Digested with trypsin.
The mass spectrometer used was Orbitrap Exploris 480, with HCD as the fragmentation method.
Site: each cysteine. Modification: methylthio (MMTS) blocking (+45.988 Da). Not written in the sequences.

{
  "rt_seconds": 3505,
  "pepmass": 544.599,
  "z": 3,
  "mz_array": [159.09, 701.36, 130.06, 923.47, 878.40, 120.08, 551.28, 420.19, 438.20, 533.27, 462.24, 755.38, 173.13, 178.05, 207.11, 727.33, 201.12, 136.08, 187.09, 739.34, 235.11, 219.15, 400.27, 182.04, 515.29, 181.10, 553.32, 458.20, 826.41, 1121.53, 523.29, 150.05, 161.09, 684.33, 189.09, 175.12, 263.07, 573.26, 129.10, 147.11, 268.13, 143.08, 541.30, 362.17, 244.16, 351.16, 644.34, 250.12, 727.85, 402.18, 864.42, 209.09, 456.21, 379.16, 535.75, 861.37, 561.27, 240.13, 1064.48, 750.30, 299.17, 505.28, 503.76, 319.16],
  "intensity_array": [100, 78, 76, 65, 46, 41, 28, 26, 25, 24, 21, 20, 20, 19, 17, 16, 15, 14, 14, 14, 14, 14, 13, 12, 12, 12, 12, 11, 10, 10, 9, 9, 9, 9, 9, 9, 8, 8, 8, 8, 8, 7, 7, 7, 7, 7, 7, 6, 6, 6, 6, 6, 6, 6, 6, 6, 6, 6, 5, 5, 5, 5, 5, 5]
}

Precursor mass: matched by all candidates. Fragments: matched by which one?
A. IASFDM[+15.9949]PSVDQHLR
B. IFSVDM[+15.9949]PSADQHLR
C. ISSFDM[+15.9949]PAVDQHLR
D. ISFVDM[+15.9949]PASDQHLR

D fits best.

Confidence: 0.99
Fragment ions: y8 = 923.47, immonium F = 120.08, y8^2 = 462.24, y6 = 755.38, a2 = 173.13, b2 = 201.12, y4 = 553.32, y7 = 826.41, y10-64 = 1121.53, y1 = 175.12, FVD internal = 362.17, y9^2 = 535.75, y9-64^2 = 503.76